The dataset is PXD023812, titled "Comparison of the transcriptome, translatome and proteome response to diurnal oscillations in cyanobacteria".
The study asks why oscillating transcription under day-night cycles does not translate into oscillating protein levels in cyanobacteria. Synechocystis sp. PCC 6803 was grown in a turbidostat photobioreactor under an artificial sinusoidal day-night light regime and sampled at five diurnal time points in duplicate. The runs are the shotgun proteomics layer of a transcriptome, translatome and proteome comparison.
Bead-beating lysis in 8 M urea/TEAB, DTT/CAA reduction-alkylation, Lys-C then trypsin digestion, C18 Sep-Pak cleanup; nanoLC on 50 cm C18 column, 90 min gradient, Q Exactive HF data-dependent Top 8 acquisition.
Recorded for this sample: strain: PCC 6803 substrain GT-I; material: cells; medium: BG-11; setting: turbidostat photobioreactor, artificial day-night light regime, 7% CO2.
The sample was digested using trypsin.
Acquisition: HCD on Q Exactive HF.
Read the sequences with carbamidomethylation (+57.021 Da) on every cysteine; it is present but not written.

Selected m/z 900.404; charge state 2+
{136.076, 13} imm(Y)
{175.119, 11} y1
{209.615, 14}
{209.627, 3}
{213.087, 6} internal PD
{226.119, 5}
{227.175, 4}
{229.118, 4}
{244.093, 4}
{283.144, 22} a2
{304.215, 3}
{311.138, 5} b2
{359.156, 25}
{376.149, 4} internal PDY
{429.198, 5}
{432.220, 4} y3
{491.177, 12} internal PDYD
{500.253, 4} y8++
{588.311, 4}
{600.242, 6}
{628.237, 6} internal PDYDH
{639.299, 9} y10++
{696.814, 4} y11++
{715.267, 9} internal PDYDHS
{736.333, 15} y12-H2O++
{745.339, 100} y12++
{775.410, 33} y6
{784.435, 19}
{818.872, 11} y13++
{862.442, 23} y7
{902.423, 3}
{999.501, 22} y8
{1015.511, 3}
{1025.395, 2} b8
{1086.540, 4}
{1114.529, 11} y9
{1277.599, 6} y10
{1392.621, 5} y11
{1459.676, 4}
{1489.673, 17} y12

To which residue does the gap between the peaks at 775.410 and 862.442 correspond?
The gap equals 87.032 and corresponds to serine (S), which has a residue mass of 87.032.

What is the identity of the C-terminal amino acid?
Arginine (R)

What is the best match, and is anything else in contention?
1) YFPDYDHSPFVQER (prob. 0.99)

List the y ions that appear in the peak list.
y1, y3, y6, y7, y8, y9, y10, y11, y12 and y13.

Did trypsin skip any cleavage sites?
None were missed.

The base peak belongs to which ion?
The ion y12++ accounts for m/z 745.339: the last 12 residues (PDYDHSPFVQER), charge 2+.